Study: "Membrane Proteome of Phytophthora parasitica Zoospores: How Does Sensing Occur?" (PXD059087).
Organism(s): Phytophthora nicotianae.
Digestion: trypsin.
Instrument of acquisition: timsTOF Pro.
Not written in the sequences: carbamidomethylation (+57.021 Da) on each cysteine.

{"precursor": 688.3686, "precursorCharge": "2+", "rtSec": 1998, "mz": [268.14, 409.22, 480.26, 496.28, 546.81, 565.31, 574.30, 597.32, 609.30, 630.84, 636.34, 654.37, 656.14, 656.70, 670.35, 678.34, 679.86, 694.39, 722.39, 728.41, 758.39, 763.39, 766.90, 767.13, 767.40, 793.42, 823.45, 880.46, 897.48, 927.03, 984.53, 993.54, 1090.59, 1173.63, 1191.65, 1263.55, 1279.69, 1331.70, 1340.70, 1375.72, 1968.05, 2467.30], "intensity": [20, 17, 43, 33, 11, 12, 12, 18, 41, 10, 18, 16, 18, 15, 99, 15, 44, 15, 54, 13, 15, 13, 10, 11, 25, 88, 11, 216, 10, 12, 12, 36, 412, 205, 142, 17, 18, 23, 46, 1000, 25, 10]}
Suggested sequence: PSTPISAIEASFR - near certain
Mods: none | Chemical formula: C61H98N16O20 | Calculated mass: 1374.7143 Da | Mass error: +6.0 ppm | Bonds covered: 9 of 12 | Taxon: Phytophthora nicotianae
Peak assignments: 409.22 (y3) | 480.26 (y4) | 609.30 (y5) | 722.39 (y6) | 793.42 (y7) | 880.46 (y8) | 993.54 (y9) | 1090.59 (y10) | 1191.65 (y11) | 496.28 (b5) | 1173.63 (y11-H2O) | 630.84 (y12-H2O++) | 636.34 (b7-H2O) | 1375.72 (prec)